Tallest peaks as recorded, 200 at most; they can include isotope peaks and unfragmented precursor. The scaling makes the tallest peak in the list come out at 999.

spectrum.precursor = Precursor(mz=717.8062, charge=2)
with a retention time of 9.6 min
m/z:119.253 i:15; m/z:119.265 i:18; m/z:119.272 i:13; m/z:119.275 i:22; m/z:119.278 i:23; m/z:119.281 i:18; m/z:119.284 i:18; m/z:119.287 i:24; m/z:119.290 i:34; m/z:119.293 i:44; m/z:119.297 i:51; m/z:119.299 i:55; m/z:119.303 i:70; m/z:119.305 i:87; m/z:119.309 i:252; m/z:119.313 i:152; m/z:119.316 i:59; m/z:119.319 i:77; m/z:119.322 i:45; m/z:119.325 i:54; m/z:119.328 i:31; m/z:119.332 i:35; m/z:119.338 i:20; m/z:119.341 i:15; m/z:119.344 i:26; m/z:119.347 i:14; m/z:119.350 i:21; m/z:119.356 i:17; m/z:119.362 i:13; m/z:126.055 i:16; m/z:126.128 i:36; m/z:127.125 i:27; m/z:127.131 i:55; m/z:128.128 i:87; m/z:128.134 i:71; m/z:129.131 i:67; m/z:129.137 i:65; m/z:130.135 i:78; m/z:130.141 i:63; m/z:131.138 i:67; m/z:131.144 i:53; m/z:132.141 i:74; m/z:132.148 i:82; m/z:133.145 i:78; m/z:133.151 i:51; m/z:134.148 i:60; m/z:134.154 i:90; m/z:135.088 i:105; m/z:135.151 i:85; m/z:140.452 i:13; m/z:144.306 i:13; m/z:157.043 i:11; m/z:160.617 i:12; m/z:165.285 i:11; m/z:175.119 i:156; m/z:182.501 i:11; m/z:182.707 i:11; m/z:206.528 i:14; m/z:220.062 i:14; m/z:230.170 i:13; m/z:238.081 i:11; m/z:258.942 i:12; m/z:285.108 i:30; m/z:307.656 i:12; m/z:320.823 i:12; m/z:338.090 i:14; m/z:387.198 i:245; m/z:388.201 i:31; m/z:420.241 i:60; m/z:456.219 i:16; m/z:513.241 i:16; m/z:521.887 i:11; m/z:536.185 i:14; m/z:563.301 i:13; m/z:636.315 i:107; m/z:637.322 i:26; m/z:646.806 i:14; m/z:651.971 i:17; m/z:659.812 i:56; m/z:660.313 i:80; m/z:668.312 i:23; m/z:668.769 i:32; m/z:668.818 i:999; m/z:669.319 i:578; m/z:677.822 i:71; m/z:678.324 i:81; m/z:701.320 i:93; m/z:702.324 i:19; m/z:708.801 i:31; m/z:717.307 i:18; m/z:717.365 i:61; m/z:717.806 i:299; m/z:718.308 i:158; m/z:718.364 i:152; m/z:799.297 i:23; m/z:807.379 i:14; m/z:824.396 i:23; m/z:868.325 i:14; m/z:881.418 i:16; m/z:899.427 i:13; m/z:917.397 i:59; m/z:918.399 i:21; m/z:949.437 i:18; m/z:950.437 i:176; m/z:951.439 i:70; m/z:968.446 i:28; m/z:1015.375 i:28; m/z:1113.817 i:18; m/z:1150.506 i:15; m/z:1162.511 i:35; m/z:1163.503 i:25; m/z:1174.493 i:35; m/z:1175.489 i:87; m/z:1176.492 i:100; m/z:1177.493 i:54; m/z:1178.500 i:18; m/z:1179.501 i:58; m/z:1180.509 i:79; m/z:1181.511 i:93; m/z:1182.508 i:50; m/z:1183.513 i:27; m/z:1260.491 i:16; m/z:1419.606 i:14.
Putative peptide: (+304.21)-DTDSTGS(+79.97)PDR
Posterior probability: 99%
Molecular formula: C47[13C]7H89N14[15N]2O27P
Calculated monoisotopic mass: 1433.5996 Da
Precursor error: -1.2 ppm
Share of listed intensity explained: 60%
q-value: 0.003
Protein match: SH3-containing GRB2-like protein 3-interacting protein 1 (Sgip1, Q8VD37)
Position in protein: 21-30
Organism: Mus musculus
Fragment annotation: reporter at 126.13, reporter at 127.13, reporter at 127.13, reporter at 128.13, reporter at 128.13, reporter at 129.13, reporter at 129.14, reporter at 130.14, reporter at 130.14, reporter at 131.14, reporter at 131.14, reporter at 132.14, reporter at 132.15, reporter at 133.15, reporter at 133.15, reporter at 134.15, reporter at 134.15, reporter at 135.15, y(1) at 175.12, y(3) at 387.20, y(3) isotope at 388.20, b(1) at 420.24, y(4)-H3PO4 at 456.22, y(5)-H3PO4 at 513.24, y(4)-H2O at 536.19, b(3) at 636.32, b(3) isotope at 637.32, precursor-H3PO4^2 at 668.82, precursor-H3PO4^2 isotope at 669.32, y(7)-H3PO4 at 701.32, y(7)-H3PO4 isotope at 702.32, precursor-H2O^2 at 708.80, precursor^2 at 717.81, precursor^2 isotope at 718.31, y(7) at 799.30, b(5) at 824.40, b(6) at 881.42, y(9)-H3PO4 at 917.40, y(9)-H3PO4 isotope at 918.40, b(7)-H3PO4 at 950.44, b(7)-H3PO4 isotope at 951.44, y(9) at 1015.38, b(9)-H3PO4 at 1162.51, b(9) at 1260.49

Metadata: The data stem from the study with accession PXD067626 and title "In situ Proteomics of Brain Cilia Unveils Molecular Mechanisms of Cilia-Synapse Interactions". Taxonomy: Mus musculus. Recorded for this sample: extract: streptavidin-enriched biotinylated proteins. The digesting enzyme was trypsin. MS2 fragmentation method: HCD.